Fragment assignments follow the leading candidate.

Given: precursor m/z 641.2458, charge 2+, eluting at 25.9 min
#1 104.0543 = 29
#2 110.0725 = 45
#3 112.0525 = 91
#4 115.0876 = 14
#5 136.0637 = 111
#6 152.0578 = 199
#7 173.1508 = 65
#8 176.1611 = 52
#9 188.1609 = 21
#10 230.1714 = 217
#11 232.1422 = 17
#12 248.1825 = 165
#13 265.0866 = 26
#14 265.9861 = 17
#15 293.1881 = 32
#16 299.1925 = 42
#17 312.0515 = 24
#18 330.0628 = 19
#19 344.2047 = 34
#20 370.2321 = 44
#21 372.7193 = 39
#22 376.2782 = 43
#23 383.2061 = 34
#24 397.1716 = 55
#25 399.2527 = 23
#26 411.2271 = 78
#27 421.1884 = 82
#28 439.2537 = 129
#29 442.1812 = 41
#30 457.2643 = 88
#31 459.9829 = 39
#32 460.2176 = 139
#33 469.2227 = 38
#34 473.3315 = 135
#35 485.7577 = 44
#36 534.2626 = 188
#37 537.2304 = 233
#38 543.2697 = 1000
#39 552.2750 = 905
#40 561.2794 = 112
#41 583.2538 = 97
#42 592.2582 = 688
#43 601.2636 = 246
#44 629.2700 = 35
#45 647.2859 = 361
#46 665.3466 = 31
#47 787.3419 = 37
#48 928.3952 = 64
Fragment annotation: y2 +MD (265.0866), y3 +R (421.1884), y5 +PE (647.2859), b1 +[+229.1629]-S[+79.9663] (397.1716), y5-H2O (629.2700), y7-H3PO4 (787.3419), b2-H3PO4 (370.2321), b3-H3PO4 (537.2304), b6-H3PO4++ (460.2176), precursor-H3PO4++ (592.2582), int PER (383.2061), imm M (104.0543), tag ion (230.1714)
What it could be:
* [+229.1629]-S[+79.9663]AS[+79.9663]PERMD	0.99
Modified residues: a TMT 6/10/11-plex tag on the N-terminus, phosphorylation on S1 and phosphorylation on S3
Molecular formula: C42[13C]4H79N12[15N]O23P2S
Precursor error: +4.5 ppm
Matched intensity: 32%
Bonds covered: 4 of 7
Protein: Serine/arginine-rich splicing factor 7 (SRSF7, Q16629)
Taxon: Homo sapiens
Neutral mass: 1280.477 Da
Residues the ladder does not order: A2-S3, P4-E5, M7-D8

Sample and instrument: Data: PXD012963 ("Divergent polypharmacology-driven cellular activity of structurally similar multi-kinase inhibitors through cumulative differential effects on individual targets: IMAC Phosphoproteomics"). Sample from Homo sapiens. Conditions of this sample: strain: NCI-H1155; material: cells; health: lung cancer cell line; dose: 1 µM; time: 3 h; extract: IMAC phosphopeptide enrichment; tmt channels: DMSO vehicle, foretinib, cabozantinib (duplicates each). The digesting enzyme was trypsin. The mass spectrometer was Q Exactive.